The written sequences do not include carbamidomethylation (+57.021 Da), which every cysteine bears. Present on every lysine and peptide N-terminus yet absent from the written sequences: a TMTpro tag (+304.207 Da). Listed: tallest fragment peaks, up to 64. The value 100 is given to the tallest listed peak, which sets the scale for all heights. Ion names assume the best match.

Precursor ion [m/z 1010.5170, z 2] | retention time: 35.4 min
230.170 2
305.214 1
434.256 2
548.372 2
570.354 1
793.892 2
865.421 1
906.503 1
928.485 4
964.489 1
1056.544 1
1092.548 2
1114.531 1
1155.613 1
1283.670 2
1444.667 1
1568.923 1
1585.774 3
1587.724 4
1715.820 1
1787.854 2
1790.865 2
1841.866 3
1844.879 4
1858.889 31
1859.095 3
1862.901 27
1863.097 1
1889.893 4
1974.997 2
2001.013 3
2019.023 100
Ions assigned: -
Peptide call: unidentified
Neutral mass: 2019.019 Da

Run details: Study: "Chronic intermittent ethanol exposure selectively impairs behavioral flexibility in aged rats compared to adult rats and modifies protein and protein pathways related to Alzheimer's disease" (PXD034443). The sample originates from Rattus norvegicus. The sample: material: hippocampus; time: aged (70 weeks old at start); tmt mix: ethanol gavage and water gavage rats; fraction: 16. Protease: trypsin. Instrument of acquisition: Q Exactive HF.